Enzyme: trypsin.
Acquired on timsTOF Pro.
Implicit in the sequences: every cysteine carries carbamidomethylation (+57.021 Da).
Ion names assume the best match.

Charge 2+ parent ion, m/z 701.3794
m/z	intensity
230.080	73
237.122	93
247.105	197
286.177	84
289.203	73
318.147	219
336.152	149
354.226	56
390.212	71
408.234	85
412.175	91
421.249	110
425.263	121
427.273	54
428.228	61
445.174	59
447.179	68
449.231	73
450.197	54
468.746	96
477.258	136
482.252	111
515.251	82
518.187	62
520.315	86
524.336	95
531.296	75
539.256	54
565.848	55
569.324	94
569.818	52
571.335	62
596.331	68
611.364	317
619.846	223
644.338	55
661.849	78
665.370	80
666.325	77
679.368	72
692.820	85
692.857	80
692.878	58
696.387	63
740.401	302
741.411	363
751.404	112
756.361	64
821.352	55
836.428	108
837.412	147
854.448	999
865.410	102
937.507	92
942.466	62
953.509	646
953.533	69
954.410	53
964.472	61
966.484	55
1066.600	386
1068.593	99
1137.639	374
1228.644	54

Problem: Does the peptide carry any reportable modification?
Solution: No, there is none to report.

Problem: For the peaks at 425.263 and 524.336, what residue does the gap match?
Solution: Measured gap 99.073 versus residue mass 99.068: a match to valine (V).

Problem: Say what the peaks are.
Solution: 854.45 = y7; 953.51 = y8; 1066.60 = y9; 1137.64 = y10; 611.36 = y5; 740.40 = y6; 619.85 = y11²⁺; 318.15 = b3-H2O; 247.11 = b2-H2O; 336.15 = b3; 837.41 = y7-NH3; 477.26 = y8²⁺; 425.26 = y3; 836.43 = y7-H2O; 468.75 = y8-NH3²⁺; 524.34 = y4; 569.32 = y10²⁺; 237.12 = a2; 408.23 = y3-NH3; 286.18 = int(TAL); 692.86 = prec-NH3²⁺; 449.23 = b4; 644.34 = b6-H2O

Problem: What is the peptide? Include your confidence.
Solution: {"YTALVNESVHLR": "99%"}

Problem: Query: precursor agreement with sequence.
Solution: Taking 701.3779 as the calculated m/z, the error equals +2.2 ppm.

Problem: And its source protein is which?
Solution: RING-type E3 ubiquitin transferase (EDS130_LOCUS26808, A0A814YFT3, Adineta ricciae), residues 1918 to 1929 (shared; other genes: 11).